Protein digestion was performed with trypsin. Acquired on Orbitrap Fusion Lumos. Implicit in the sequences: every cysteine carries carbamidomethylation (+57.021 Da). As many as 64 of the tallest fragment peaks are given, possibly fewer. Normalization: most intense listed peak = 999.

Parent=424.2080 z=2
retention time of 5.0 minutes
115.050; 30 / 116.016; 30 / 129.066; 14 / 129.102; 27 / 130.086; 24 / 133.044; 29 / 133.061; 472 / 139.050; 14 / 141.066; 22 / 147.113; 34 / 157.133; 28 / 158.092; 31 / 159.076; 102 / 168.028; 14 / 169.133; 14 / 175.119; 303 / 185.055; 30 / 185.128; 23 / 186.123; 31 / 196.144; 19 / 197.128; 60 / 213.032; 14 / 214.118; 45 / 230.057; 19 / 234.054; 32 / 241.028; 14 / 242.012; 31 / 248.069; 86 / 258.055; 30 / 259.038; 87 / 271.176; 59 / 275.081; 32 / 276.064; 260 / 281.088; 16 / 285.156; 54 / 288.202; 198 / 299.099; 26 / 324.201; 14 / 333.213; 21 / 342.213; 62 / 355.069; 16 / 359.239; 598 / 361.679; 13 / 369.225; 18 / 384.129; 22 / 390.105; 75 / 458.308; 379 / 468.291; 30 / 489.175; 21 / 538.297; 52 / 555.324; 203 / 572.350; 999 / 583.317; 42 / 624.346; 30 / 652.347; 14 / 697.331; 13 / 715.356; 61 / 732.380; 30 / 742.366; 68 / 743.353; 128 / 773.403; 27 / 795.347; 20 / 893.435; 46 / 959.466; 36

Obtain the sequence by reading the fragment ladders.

The precursor at m/z 424.2080, charge 2+, has a neutral mass of 846.401 Da.

Here is the y series, read from the C-terminus and starting from water plus a proton (19.018):
y1 175.119: +156.101 = R
y2 288.202: +113.083 = L/I
y3 359.239: +71.037 = A
y4 458.308: +99.069 = V
y5 572.350: +114.042 = N
y6 732.380: +160.030 = C(+57.02)
Subtract the last y ion from the whole peptide (MH+): 115.03 = D

Take a proton (1.007) as the start and read the b series from the N-terminus:
b2 276.064: +275.057 = tentatively C(+57.02) + D, order unknown
b3 390.105: +114.041 = N
b4 489.175: +99.070 = V
Last b -> MH+ - H2O (whole peptide): 340.22 = residues left unassigned

The peptide matched here is DCNVAIR; its mass is calculated as 846.402 Da. Caveat: nothing in these steps tells L from I.

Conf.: 0.99
Peaks accounted for:
* 133.044 = imm C(cam)
* 157.133 = internal AI-CO
* 158.092 = y1-NH3+
* 175.119 = y1+
* 185.128 = internal AI
* 186.123 = internal NV-CO
* 214.118 = internal NV
* 248.069 = a2+
* 258.055 = b2-H2O+
* 271.176 = y2-NH3+
* 275.081 = internal CN
* 276.064 = b2+
* 285.156 = internal NVA
* 288.202 = y2+
* 342.213 = y3-NH3+
* 359.239 = y3+
* 390.105 = b3+
* 458.308 = y4+
* 489.175 = b4+
* 555.324 = y5-NH3+
* 572.350 = y5+
* 715.356 = y6-NH3+
* 732.380 = y6+